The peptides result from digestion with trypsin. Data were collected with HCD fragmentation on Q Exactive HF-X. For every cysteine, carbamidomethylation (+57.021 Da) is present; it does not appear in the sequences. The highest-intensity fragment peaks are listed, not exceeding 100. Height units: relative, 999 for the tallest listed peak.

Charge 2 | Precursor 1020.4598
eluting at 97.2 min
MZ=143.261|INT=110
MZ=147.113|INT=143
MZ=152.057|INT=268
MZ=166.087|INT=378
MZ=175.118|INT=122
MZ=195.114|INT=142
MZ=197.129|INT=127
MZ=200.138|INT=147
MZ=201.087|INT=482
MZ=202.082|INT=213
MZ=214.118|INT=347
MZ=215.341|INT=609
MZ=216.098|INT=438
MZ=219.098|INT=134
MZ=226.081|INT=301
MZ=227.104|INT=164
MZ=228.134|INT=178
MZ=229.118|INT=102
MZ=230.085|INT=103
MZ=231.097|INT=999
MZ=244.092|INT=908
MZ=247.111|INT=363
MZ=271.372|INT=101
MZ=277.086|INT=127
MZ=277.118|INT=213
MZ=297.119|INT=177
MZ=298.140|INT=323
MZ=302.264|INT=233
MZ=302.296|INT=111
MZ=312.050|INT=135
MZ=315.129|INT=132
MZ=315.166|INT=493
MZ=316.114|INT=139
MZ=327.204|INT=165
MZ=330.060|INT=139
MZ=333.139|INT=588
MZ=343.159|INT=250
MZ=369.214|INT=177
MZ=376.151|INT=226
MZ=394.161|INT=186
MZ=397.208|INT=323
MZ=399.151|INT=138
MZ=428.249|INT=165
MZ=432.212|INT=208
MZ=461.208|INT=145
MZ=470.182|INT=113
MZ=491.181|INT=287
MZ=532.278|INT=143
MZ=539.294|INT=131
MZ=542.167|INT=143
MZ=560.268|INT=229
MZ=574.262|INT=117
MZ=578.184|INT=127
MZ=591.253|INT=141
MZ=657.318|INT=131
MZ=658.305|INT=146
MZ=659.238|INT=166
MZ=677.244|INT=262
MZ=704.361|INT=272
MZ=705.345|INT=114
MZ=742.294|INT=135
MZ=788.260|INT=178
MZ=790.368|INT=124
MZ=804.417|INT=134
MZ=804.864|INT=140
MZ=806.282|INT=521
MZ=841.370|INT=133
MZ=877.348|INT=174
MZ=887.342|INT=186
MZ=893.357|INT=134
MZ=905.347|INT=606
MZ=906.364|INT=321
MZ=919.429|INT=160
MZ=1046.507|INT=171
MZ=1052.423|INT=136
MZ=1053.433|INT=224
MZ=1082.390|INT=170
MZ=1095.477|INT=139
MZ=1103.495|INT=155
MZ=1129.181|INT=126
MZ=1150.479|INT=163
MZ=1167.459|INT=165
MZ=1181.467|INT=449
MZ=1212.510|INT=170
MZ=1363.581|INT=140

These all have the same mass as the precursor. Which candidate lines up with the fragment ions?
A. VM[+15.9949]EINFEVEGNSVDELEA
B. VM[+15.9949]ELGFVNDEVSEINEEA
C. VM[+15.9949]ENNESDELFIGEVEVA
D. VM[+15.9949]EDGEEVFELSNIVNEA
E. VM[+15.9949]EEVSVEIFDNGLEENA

VM[+15.9949]EDGEEVFELSNIVNEA, labeled D. Matches (b and y ions) = 3 for A, 3 for B, 2 for C, 11 for D and 4 for E.

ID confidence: very high
Fragment matches:
* 201.087 = y2-H2O+
* 219.098 = y2+
* 247.111 = b2+
* 315.129 = y3-H2O+
* 315.166 = internal LSN
* 316.114 = y3-NH3+
* 327.204 = internal NIV
* 333.139 = y3+
* 343.159 = internal VNE
* 376.151 = b3+
* 428.249 = internal LSNI
* 432.212 = y4+
* 491.181 = b4+
* 659.238 = b6-H2O+
* 677.244 = b6+
* 742.294 = b7-CH4SO+
* 806.282 = b7+
* 887.342 = b8-H2O+
* 905.347 = b8+
* 1052.423 = b9+
* 1181.467 = b10+
* 1363.581 = b12-H2O+